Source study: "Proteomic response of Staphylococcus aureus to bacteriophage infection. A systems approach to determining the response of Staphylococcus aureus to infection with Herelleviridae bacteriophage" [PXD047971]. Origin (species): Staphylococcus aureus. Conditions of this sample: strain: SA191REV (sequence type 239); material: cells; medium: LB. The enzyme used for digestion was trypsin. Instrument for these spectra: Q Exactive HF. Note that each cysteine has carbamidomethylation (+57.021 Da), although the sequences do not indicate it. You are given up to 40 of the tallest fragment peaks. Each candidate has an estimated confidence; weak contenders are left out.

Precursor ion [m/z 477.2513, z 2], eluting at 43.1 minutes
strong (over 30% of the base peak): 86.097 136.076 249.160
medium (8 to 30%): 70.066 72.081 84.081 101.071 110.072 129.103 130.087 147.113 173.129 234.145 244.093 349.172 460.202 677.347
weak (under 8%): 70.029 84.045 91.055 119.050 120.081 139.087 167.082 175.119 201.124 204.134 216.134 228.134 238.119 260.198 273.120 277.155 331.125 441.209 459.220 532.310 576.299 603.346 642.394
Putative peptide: YLTVQDSK (prob. 99%)
PTMs: none; Calculated monoisotopic mass: 952.4866 Da; Mass error: +1.6 ppm; From protein: Acetyl-coenzyme A carboxylase carboxyl transferase subunit beta (accD, Q99TG2); Location: 14-21; Species: Staphylococcus aureus; Residues the ladder does not order: Y1-L2, V4-Q5
Peaks accounted for:
72.081 immonium V
84.045 immonium Q-17
84.081 immonium K-17
86.097 immonium L/I
101.071 immonium Q
129.103 y1-18
130.087 y1-17
136.076 immonium Y
147.113 y1
173.129 internal TV-28
201.124 internal TV
216.134 y2-18
228.134 internal VQ
234.145 y2
244.093 internal QD
249.160 a2
277.155 b2
331.125 internal QDS
349.172 y3
459.220 y4-18
460.202 y4-17
576.299 y5
677.347 y6